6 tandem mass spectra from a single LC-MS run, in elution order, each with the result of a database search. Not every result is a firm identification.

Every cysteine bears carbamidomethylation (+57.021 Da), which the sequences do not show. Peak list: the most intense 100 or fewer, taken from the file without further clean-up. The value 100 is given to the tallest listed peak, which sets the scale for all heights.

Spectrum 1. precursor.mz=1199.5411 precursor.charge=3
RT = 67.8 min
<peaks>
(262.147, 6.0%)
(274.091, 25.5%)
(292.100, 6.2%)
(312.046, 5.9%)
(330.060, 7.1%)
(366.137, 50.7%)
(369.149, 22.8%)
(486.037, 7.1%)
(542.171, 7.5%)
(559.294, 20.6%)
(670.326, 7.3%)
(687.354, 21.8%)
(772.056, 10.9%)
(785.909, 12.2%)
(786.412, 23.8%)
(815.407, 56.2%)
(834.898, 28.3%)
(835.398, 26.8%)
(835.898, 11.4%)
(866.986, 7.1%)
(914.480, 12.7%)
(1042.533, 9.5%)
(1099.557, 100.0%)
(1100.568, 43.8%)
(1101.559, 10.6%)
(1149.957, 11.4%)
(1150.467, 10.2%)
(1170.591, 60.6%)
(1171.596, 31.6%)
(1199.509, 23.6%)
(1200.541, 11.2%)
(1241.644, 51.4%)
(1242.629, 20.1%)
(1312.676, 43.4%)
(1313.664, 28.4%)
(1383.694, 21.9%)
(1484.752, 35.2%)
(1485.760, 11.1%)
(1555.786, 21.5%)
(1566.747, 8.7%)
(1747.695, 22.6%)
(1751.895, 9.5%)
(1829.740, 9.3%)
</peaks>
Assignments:
559.29: y4
687.35: y5
815.41: y6
914.48: y7
1042.53: y8
1099.56: y9
1170.59: y10
1241.64: y11
1312.68: y12
1383.69: y13
1484.75: y14
1555.79: y15
1751.90: y17
1242.63: y24++
670.33: y5-NH3
369.15: b6-H3PO4
1747.70: b21-H3PO4
1100.57: y9 13C
1171.60: y10 13C
1485.76: y14 13C
Match: GGAGGS[+79.9663]PSSSSGSGSSREDSAPVATAAAAGQVQQQQQR (confidence 50%); or GGAGGSPSSS[+79.9663]SGSGSSREDSAPVATAAAAGQVQQQQQR (confidence 5%); or GGAGGSPSS[+79.9663]SSGSGSSREDSAPVATAAAAGQVQQQQQR (confidence 5%); or GGAGGSPSSSS[+79.9663]GSGSSREDSAPVATAAAAGQVQQQQQR (confidence 5%); or other (confidence 35%)
The fragments leave the site open.

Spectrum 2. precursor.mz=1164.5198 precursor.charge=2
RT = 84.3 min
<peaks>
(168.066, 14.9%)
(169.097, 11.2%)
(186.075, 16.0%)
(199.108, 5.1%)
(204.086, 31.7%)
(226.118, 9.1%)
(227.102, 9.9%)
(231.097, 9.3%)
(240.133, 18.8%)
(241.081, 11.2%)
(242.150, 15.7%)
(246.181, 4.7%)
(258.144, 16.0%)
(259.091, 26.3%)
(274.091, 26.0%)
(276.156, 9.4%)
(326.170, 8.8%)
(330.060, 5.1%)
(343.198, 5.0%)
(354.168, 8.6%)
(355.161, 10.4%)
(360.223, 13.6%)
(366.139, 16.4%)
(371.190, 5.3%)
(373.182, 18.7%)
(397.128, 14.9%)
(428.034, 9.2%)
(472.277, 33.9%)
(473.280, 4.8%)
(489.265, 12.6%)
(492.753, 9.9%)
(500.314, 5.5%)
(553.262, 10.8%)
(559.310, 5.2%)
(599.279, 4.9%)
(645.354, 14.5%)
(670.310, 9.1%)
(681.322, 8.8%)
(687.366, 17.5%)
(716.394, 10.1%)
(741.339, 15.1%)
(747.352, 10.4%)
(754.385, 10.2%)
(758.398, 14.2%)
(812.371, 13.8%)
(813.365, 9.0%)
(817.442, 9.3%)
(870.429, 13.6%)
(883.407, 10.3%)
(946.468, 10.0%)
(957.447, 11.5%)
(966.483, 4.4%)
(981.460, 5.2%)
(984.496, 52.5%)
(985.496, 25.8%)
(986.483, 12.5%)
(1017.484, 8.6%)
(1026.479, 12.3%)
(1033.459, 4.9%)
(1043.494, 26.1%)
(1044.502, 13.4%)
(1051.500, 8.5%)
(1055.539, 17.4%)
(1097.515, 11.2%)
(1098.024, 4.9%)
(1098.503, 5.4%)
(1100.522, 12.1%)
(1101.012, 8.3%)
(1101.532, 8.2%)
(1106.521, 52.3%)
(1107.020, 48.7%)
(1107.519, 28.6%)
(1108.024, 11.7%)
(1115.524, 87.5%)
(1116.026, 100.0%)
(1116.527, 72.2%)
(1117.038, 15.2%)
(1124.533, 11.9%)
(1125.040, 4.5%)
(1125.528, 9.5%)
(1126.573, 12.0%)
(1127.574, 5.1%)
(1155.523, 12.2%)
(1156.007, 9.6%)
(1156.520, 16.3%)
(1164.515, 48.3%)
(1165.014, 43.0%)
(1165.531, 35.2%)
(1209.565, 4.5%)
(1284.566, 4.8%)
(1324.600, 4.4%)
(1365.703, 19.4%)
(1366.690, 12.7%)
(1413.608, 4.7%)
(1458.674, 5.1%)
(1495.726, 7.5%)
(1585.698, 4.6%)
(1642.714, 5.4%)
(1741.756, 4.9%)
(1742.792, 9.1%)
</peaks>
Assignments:
246.18: y2
360.22: y3
489.27: y4
645.35: y6
716.39: y7
817.44: y8
946.47: y9
373.18: b3
599.28: b5
670.31: b6
870.43: b8
957.45: b9
343.20: y3-NH3
1026.48: b10-H3PO4
1284.57: b12-H3PO4
1413.61: b13-H3PO4
1585.70: b15-H3PO4
1642.71: b16-H3PO4
1741.76: b17-H3PO4
1115.52: precursor-H3PO4++
1155.52: precursor-H2O++
1156.01: precursor-NH3++
1164.52: precursor++
1116.03: precursor-H3PO4++ 13C
1116.53: precursor-H3PO4++ 13C2
1117.04: precursor-H3PO4++ 13C3
1165.01: precursor++ 13C
Match: SERPEASLSS[+79.9663]EEETAGVENVK (confidence 85%); or SERPEASLS[+79.9663]SEEETAGVENVK (confidence 15%)
The fragments leave the site open.
Error: +3.6 ppm
Backbone bonds with an ion: 12 of 20

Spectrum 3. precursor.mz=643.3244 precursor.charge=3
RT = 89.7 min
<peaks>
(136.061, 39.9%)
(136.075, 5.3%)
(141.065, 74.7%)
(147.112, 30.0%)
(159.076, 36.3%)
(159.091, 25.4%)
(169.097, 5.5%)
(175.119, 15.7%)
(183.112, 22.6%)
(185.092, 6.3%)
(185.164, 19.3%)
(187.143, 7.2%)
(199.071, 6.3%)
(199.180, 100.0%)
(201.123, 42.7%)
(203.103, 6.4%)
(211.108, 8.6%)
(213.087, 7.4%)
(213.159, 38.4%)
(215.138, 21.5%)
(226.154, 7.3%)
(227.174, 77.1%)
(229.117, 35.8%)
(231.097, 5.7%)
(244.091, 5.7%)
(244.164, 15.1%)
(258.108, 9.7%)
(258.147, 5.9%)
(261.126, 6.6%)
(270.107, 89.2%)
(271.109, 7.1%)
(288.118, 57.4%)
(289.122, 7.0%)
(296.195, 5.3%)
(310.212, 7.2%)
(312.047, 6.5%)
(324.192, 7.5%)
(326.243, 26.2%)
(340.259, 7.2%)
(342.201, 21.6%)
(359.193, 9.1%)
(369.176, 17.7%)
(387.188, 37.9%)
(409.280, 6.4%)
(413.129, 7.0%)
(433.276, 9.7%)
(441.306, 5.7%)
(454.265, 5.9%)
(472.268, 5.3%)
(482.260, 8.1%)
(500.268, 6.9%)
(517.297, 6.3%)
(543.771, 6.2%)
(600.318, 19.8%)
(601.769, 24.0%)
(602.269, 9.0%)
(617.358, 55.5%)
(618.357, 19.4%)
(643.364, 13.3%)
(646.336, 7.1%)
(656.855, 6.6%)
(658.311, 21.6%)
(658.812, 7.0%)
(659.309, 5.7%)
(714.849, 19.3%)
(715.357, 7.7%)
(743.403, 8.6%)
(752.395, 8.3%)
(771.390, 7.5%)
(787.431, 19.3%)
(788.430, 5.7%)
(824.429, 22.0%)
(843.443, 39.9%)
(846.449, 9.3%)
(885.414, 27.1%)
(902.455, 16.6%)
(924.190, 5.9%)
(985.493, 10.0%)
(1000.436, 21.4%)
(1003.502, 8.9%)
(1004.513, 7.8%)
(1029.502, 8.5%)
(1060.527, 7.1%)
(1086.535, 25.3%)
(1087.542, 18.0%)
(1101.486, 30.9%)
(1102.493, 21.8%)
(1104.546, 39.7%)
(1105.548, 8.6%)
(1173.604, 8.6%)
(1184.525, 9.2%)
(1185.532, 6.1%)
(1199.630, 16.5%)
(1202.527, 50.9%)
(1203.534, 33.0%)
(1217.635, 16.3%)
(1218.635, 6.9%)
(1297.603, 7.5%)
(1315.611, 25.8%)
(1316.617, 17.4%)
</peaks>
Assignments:
147.11: y1
433.28: y4
617.36: y6
885.41: y8
1000.44: y9
1101.49: y10
1202.53: y11
601.77: y11++
1315.61: y12
658.31: y12++
714.85: y13++
771.39: y14++
159.08: b2
288.12: b3
387.19: b4
500.27: b5
787.43: y8-H3PO4
902.46: y9-H3PO4
1003.50: y10-H3PO4
1104.55: y11-H3PO4
1184.53: y11-H2O
1217.64: y12-H3PO4
1297.60: y12-H2O
141.07: b2-H2O
270.11: b3-H2O
369.18: b4-H2O
482.26: b5-H2O
359.19: a4
185.09: internal PS
185.16: internal VI-CO
187.14: internal IT-CO
199.18: internal II-CO
201.12: internal EV-CO
203.10: internal TT
211.11: internal EV-H2O
213.09: internal TE-H2O
213.16: internal VI
215.14: internal IT
227.17: internal II
229.12: internal EV
231.10: internal TE
324.19: internal EVI-H2O
326.24: internal VII
340.26: internal III
342.20: internal EVI
441.31: internal IIIT
271.11: b3-H2O 13C
289.12: b3 13C
602.27: y11++ 13C
618.36: y6 13C
658.81: y12++ 13C
659.31: y12++ 13C2
715.36: y13++ 13C
788.43: y8-H3PO4 13C
1004.51: y10-H3PO4 13C
1102.49: y10 13C
1105.55: y11-H3PO4 13C
1185.53: y11-H2O 13C
1203.53: y11 13C
1218.64: y12-H3PO4 13C
1316.62: y12 13C
Match: GTEVIIITTDTS[+79.9663]PSGTKK (confidence 95%)
Error: -1.9 ppm
Backbone bonds with an ion: 12 of 17

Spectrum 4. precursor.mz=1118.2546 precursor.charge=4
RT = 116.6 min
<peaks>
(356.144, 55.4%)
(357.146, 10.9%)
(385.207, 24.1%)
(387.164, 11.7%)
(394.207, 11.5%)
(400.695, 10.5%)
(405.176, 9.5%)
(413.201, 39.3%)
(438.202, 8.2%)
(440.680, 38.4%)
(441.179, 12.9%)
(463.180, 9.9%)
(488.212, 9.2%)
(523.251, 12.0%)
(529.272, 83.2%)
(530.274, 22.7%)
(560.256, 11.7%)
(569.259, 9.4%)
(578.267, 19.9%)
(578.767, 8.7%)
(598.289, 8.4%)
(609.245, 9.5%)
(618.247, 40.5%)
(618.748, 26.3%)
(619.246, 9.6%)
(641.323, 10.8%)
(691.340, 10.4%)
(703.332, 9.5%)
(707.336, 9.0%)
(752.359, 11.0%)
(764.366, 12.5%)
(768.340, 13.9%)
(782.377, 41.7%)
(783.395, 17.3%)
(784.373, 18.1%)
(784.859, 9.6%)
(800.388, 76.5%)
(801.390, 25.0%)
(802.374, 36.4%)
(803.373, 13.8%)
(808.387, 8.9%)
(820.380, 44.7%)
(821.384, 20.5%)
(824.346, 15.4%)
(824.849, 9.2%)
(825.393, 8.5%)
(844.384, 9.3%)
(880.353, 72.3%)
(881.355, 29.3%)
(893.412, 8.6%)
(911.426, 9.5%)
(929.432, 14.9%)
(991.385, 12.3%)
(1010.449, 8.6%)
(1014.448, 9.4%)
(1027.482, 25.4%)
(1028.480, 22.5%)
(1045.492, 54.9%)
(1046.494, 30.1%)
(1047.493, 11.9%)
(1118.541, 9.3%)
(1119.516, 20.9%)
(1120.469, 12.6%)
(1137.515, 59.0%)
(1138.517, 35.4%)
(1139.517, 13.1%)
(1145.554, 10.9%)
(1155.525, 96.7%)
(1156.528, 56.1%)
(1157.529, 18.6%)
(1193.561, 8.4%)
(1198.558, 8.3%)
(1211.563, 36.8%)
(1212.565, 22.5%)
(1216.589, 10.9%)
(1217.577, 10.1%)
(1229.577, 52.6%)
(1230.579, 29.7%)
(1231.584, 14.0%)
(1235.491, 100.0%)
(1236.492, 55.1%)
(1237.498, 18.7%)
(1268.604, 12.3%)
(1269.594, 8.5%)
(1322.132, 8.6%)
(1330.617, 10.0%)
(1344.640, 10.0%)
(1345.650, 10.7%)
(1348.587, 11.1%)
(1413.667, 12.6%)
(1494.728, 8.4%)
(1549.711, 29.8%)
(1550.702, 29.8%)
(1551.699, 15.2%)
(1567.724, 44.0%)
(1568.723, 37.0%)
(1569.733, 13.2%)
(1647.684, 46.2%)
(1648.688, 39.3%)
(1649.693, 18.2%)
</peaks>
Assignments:
529.27: y4
880.35: y7
440.68: y7++
1235.49: y10
618.25: y10++
1348.59: y11
1647.68: y14
824.35: y14++
405.18: b3
691.34: b6
820.38: b7
1045.49: b9
523.25: b9++
1229.58: b11
1494.73: b14
1330.62: b25++
598.29: y5-H3PO4
782.38: y7-H3PO4
911.43: y8-H3PO4
991.39: y8-H2O
1137.52: y10-H3PO4
569.26: y10-H3PO4++
609.25: y10-H2O++
1549.71: y14-H3PO4
387.16: b3-H2O
488.21: b4-H2O
802.37: b7-H2O
1027.48: b9-H2O
1211.56: b11-H2O
703.33: b13-H2O++
356.14: internal PEE
394.21: internal PPAQ
413.20: internal PSDL
463.18: internal YPSD
357.15: internal PEE 13C
441.18: y7++ 13C
530.27: y4 13C
618.75: y10++ 13C
619.25: y10++ 13C2
803.37: b7-H2O 13C
821.38: b7 13C
824.85: y14++ 13C
881.36: y7 13C
1028.48: b9-H2O 13C
1046.49: b9 13C
1047.49: b9 13C2
1138.52: y10-H3PO4 13C
1139.52: y10-H3PO4 13C2
1212.57: b11-H2O 13C
1230.58: b11 13C
1231.58: b11 13C2
1236.49: y10 13C
1237.50: y10 13C2
1550.70: y14-H3PO4 13C
1551.70: y14-H3PO4 13C2
1648.69: y14 13C
1649.69: y14 13C2
Match: EFQTGKEPQPSPPAQETGYSTLAQSYPSDLPEEPSS[+79.9663]PQER (confidence 40%); or EFQTGKEPQPSPPAQETGYSTLAQSYPSDLPEEPS[+79.9663]SPQER (confidence 25%); or EFQTGKEPQPSPPAQETGYSTLAQSYPS[+79.9663]DLPEEPSSPQER (confidence 15%); or EFQTGKEPQPSPPAQET[+79.9663]GYSTLAQSYPSDLPEEPSSPQER (confidence 5%); or other (confidence 15%)
The fragments leave the site open.

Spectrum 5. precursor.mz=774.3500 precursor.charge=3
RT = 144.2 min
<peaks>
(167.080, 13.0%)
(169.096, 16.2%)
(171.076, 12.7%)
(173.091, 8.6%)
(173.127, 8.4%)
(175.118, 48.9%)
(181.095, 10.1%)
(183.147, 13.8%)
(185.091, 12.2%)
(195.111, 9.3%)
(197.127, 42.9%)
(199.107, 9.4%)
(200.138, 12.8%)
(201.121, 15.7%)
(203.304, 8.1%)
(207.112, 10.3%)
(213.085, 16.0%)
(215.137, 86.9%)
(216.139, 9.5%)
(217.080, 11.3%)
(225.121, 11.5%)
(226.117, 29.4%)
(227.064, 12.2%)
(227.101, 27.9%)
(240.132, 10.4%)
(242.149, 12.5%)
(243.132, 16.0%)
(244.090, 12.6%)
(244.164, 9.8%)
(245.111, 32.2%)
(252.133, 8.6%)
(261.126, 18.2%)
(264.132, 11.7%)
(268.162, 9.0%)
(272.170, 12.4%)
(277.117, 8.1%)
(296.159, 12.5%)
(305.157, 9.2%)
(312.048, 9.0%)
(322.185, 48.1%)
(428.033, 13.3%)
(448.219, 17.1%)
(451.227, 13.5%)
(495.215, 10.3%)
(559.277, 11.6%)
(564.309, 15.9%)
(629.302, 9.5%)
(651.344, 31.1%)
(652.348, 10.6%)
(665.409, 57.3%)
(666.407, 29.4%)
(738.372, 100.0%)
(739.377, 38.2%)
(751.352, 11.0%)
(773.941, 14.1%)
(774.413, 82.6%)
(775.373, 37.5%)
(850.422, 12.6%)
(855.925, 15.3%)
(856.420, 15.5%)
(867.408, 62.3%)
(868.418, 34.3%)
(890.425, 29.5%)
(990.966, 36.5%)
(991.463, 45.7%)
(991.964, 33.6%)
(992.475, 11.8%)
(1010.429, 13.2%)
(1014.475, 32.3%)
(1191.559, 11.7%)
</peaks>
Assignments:
175.12: y1
322.19: y2
451.23: y3
226.12: y3++
564.31: y4
651.34: y5
738.37: y6
867.41: y7
1014.48: y8
855.93: y14++
243.13: b2
305.16: y2-NH3
890.43: y15-H3PO4++
990.97: y17-H3PO4++
225.12: b2-H2O
215.14: a2
173.13: internal LS-CO
201.12: internal LS
217.08: internal ES
244.09: internal EN
277.12: internal FE
216.14: a2 13C
652.35: y5 13C
739.38: y6 13C
856.42: y14++ 13C
868.42: y7 13C
991.46: y17-H3PO4++ 13C
991.96: y17-H3PO4++ 13C2
Match: ELSNS[+79.9663]PLRENSFESSLEFR (confidence 98%)
Error: -3.9 ppm
Backbone bonds with an ion: 10 of 18

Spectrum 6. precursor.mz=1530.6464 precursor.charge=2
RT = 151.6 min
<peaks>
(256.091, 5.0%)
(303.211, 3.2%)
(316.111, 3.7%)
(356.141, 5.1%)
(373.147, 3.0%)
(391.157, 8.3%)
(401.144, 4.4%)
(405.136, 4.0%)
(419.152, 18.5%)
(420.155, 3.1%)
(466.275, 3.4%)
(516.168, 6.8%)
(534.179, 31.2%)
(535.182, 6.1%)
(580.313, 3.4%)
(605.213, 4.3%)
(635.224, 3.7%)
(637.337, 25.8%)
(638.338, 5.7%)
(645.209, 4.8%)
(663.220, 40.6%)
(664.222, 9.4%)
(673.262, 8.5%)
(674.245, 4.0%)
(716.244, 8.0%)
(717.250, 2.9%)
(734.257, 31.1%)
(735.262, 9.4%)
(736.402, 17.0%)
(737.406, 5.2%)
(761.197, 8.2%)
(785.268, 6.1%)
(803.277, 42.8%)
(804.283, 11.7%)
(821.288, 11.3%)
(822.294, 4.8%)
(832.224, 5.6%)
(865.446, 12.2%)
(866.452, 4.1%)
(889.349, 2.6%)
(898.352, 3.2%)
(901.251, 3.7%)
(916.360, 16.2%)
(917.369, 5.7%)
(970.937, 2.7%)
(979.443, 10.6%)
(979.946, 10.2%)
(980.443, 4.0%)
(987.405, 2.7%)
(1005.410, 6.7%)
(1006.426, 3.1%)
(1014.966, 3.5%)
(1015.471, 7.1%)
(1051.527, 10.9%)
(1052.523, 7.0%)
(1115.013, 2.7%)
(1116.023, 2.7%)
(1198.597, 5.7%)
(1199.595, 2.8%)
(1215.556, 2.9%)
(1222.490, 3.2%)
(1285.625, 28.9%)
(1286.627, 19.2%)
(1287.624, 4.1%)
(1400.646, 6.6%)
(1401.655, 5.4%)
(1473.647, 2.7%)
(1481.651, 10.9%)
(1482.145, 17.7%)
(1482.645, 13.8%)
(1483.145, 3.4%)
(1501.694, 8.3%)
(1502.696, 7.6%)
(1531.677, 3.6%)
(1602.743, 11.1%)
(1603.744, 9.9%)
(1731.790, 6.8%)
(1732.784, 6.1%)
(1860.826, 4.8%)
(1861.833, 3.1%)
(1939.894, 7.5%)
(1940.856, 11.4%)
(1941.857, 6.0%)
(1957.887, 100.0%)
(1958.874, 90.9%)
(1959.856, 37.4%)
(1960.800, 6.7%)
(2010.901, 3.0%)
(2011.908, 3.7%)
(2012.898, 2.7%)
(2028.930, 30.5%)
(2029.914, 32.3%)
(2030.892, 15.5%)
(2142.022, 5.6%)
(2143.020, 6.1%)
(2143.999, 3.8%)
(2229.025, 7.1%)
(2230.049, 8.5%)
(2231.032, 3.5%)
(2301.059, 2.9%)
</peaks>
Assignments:
303.21: y2
466.28: y3
580.31: y4
637.34: y5
736.40: y6
865.45: y7
1051.53: y8
1198.60: y9
1285.63: y10
1400.65: y11
1501.69: y12
1602.74: y13
1731.79: y14
1860.83: y15
1957.89: y16
979.44: y16++
2028.93: y17
1014.97: y17++
2142.02: y18
2229.03: y19
1115.01: y19++
761.20: b6
832.22: b7
1939.89: y16-H2O
1940.86: y16-NH3
970.94: y16-NH3++
2010.90: y17-H2O
256.09: b3-H3PO4
419.15: b4-H3PO4
534.18: b5-H3PO4
663.22: b6-H3PO4
734.26: b7-H3PO4
821.29: b8-H3PO4
901.25: b8-H2O
1005.41: b10-H3PO4
1481.65: precursor-H3PO4++
316.11: internal DEA
356.14: internal PEE
673.26: internal PEETTD
420.16: b4-H3PO4 13C
535.18: b5-H3PO4 13C
638.34: y5 13C
664.22: b6-H3PO4 13C
735.26: b7-H3PO4 13C
737.41: y6 13C
822.29: b8-H3PO4 13C
866.45: y7 13C
979.95: y16++ 13C
980.44: y16++ 13C2
1015.47: y17++ 13C
1052.52: y8 13C
1199.60: y9 13C
1286.63: y10 13C
1287.62: y10 13C2
1401.66: y11 13C
1482.15: precursor-H3PO4++ 13C
1482.65: precursor-H3PO4++ 13C2
1483.15: precursor-H3PO4++ 13C3
1502.70: y12 13C
1603.74: y13 13C
1732.78: y14 13C
1861.83: y15 13C
1941.86: y16-NH3 13C
1958.87: y16 13C
2011.91: y17-H2O 13C
2012.90: y17-H2O 13C2
2143.02: y18 13C
Match: [+42.0106]-SGS[+79.9663]YDEASLAPEETTDSFWEVGNYKR (confidence 90%); or [+42.0106]-S[+79.9663]GSYDEASLAPEETTDSFWEVGNYKR (confidence 5%)
The fragments leave the site open.
Error: +2.4 ppm
Backbone bonds with an ion: 19 of 25

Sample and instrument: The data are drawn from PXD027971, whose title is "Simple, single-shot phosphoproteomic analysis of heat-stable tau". Species listed for the study: Macaca mulatta and Rattus norvegicus. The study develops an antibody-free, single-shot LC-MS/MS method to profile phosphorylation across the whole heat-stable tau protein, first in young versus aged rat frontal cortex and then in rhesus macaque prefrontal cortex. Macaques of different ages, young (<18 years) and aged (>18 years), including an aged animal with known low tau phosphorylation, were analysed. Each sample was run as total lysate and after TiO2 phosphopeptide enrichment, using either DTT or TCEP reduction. Sample conditions: material: dorsolateral prefrontal cortex; time: 15.5 years of age; age group: young; extract: heat-stable fraction, TiO2 phosphopeptide enrichment. The enzyme used for digestion was trypsin. Which instrument? Q Exactive.